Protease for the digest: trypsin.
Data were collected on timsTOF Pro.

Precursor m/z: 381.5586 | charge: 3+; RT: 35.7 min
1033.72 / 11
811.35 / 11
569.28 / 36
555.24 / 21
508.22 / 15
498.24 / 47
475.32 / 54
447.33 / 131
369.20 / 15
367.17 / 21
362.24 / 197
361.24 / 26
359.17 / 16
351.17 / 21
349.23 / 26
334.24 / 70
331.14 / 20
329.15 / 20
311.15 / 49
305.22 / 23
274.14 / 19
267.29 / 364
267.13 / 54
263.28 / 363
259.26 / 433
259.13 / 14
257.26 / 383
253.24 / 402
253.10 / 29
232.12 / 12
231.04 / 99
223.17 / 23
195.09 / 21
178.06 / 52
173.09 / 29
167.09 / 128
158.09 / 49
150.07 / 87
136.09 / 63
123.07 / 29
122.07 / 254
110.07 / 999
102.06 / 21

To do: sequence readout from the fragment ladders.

The precursor ion at m/z 381.5586 carries charge 3+, so its neutral mass is 1141.654 Da.

y series, read from the C-terminus, starting from water plus a proton (19.018):
y(n) 369.20: +350.18 = a gap of unknown composition
y(n) 498.24: +129.04 = E
y(n) 569.28: +71.04 = A
Whole peptide (MH+) minus the last y ion: 573.38 = a gap, perhaps L/I + R, after taking off the terminal +304.21

b ions: N-terminus first, starting mass one proton (1.007):
b1 362.24: +361.23 = G with the terminal +304.21
b2 475.32: +113.08 = L/I

Across the two ladders, b 475.32 to the complement of y 569.28: 99.07 = V

Together the steps give (+304.21)-GLVAE<350.18>, with each open stretch written as its mass. Read L as L or I.

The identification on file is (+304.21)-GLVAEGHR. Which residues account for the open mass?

350.18 = GHR (calculated 350.181)
The peptide's calculated mass is 1141.653 Da.

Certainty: 98%
Ion assignments: immonium E 102.06 | immonium H 110.07 | y1-NH3 158.09 | whole tag 305.22 | a1 334.24 | b1 362.24 | y3 369.20 | a2 447.33 | b2 475.32 | y4 498.24 | y5 569.28